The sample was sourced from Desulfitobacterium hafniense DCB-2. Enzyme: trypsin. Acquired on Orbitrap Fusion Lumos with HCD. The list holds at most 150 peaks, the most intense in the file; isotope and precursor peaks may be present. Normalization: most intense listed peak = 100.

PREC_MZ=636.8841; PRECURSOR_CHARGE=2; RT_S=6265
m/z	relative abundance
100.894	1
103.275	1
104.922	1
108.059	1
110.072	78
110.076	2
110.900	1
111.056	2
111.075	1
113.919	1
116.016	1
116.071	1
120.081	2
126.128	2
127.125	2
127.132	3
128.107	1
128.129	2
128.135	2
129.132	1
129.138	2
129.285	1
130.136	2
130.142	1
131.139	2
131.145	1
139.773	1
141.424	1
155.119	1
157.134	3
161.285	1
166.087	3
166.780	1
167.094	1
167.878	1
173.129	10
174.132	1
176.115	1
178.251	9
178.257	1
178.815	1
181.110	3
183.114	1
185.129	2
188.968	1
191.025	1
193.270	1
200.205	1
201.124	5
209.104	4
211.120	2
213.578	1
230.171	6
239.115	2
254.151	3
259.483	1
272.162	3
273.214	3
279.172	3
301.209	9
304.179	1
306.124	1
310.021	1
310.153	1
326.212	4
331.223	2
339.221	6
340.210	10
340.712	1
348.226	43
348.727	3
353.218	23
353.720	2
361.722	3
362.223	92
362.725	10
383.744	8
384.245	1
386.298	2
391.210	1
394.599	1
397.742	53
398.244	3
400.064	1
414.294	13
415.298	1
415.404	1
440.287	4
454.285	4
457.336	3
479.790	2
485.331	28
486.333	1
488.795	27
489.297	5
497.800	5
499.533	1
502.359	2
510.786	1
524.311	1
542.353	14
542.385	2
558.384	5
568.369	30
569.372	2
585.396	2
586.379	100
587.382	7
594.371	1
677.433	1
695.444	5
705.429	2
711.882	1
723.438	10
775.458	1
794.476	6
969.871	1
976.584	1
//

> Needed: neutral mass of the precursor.
1271.754 Da, where the mass equals 2 times (m/z − 1.00728).

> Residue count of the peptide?
10 residues.

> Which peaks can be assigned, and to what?
y1 +F (166.087), y2 +I (279.172), b1 +[TMT6plex]-A (301.209), b2 +L (414.294), b3 +A (485.331), b4 +T (586.379), b5 +H (723.438), b5++ (362.223), b6 +A (794.476), b6++ (397.742), b7++ +L (454.285), b8++ +S (497.800), b4-H2O (568.369), b5-H2O (705.429), b5-H2O++ (353.218), b8-H2O (976.584), b8-H2O++ (488.795), a1 (273.214), a2 (386.298), a3 (457.336), a4 (558.384), a5 (695.444), int LA-CO (157.134), int LS-CO (173.129), int HA-CO (181.110), int LS-H2O (183.114), int LA (185.129), int LS (201.124), int HA (209.104), int TH-CO (211.120), int TH (239.115), int ALS-H2O (254.151), int ALS (272.162), int ATH (310.153), imm(H) (110.072), imm(F) (120.081), whole tag (230.171), reporter (126.128), reporter (127.125), reporter (127.132), reporter (128.129), reporter (128.135), reporter (129.132), reporter (129.138), reporter (130.136), reporter (130.142), reporter (131.139), reporter (131.145), int LS-CO 13C (174.132), b5-H2O++ 13C (353.720), b5++ 13C (362.725), b6++ 13C (398.244), b2 13C (415.298), b3 13C (486.333), b8-H2O++ 13C (489.297), b4-H2O 13C (569.372), b4 13C (587.382)

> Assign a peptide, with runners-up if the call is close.
[TMT6plex]-ALATHALSIF
P(correct): 99%
Next best: n/a

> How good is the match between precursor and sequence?
Error +7.5 ppm vs. calculated m/z 636.8793.